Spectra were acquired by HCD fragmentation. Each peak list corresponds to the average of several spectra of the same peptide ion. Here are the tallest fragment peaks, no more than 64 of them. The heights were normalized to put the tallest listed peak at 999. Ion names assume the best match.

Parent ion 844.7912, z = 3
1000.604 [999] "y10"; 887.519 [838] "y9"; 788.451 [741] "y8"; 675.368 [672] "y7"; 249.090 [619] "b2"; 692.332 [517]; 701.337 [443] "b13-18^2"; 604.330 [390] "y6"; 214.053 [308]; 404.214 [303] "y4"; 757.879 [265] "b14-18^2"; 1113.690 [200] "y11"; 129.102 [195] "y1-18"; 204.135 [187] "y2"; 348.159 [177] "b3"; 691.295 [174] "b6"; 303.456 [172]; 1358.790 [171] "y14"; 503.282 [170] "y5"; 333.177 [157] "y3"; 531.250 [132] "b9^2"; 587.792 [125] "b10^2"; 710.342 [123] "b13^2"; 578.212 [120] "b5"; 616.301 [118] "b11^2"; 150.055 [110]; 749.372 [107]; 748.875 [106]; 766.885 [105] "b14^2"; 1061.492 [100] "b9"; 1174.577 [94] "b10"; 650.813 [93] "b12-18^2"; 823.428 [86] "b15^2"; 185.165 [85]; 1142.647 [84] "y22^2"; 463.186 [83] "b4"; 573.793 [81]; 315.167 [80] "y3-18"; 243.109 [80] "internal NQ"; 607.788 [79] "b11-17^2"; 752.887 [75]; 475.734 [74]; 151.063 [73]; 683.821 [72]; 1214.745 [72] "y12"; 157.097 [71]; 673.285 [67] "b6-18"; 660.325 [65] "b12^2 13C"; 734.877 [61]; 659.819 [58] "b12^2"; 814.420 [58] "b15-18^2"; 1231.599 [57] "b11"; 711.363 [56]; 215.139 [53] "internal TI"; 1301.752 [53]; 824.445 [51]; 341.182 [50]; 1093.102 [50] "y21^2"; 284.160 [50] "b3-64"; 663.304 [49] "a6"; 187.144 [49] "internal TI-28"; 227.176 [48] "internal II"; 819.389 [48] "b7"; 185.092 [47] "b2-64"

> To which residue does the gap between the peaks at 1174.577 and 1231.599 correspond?
Delta = 57.022; match: glycine (G) (residue mass 57.021).

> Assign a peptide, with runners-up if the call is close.
TM(ox)VDDLKNQLGSTIIVLATVAEGK [99%]

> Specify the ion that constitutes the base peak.
m/z 1000.604 is identified as y10, representing the last 10 residues (IVLATVAEGK), charge 1+.